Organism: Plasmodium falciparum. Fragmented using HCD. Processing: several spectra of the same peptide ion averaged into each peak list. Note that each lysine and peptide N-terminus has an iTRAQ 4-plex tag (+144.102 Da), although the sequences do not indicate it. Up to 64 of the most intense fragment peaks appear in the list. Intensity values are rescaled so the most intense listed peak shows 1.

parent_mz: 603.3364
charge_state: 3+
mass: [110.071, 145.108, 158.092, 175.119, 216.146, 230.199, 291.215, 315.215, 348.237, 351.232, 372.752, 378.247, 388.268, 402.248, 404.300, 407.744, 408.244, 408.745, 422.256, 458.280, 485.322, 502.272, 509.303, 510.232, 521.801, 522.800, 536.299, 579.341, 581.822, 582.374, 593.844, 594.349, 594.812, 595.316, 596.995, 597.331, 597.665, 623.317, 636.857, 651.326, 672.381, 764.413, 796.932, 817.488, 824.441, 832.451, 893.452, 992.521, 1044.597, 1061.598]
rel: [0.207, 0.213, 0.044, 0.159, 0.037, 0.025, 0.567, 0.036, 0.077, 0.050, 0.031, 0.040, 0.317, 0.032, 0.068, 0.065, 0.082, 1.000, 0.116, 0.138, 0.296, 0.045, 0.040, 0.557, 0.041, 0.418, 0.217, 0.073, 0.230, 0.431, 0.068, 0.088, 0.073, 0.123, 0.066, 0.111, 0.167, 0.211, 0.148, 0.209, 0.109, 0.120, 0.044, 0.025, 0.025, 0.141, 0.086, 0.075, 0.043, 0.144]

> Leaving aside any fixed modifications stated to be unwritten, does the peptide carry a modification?
No modification to report.

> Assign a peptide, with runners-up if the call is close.
AVKNDVEIDNMK 99%

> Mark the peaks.
m/z 291.215: y1
m/z 422.256: y2
m/z 536.299: y3
m/z 651.326: y4
m/z 764.413: y5
m/z 893.452: y6
m/z 992.521: y7
m/z 796.932: y11^2
m/z 216.146: b1
m/z 315.215: b2
m/z 351.232: b4^2
m/z 408.745: b5^2
m/z 458.280: b6^2
m/z 1044.597: b7
m/z 522.800: b7^2
m/z 579.341: b8^2
m/z 636.857: b9^2
m/z 597.331: precursor-H2O^3
m/z 597.665: precursor-NH3^3
m/z 502.272: internal KND
m/z 145.108: cleaved tag

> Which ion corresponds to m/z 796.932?
m/z 796.932, ion y11^2, the last 11 residues (VKNDVEIDNMK), charge 2+.

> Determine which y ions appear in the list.
y1, y2, y3, y4, y5, y6, y7 and y11.